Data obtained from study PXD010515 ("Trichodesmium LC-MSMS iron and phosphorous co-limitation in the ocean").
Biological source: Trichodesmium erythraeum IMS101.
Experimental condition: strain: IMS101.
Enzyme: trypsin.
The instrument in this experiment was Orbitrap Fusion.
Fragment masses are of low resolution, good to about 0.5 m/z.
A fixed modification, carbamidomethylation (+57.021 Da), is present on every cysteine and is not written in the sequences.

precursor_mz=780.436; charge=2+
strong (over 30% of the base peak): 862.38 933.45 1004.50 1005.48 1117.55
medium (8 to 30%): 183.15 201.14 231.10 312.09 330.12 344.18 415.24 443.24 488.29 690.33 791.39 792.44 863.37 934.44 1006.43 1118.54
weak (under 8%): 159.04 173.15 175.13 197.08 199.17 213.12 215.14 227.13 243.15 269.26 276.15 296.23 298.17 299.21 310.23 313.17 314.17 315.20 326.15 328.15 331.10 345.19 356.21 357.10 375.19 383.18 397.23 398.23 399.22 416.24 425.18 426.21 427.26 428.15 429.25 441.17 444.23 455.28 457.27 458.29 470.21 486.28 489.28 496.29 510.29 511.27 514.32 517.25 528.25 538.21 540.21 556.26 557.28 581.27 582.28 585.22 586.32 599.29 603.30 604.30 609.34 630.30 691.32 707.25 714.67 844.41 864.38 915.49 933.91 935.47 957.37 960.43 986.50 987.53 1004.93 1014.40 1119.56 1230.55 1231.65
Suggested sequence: VTELIAAATSDLVTR 0.99
Modifications: none
Molecular formula: C67H118N18O24
Theoretical neutral mass: 1558.8566 Da
Intensity explained: 62%
Cleavages seen: 13 of 14
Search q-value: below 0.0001
From protein: Carbohydrate-selective porin OprB (Tery_4465, Q10WC2)
Location: 146-160
Protein's organism: Trichodesmium erythraeum
Explained peaks:
  173.15 a2
  175.13 y1
  183.15 b2-18
  201.14 b2
  276.15 y2
  312.09 b3-18
  330.12 b3
  375.19 y3
  415.24 a4
  425.18 b4-18
  443.24 b4
  444.23 b4 M+1
  488.29 y4
  489.28 y4 M+1
  528.25 a5
  538.21 b5-18
  556.26 b5
  599.29 a6
  603.30 y5
  604.30 y5 M+1
  609.34 b6-18
  690.33 y6
  691.32 y6 M+1
  791.39 y7
  792.44 y7 M+1
  844.41 y8-18
  862.38 y8
  863.37 y8 M+1
  915.49 y9-18
  933.45 y9
  986.50 y10-18
  1004.50 y10
  1117.55 y11
  1118.54 y11 M+1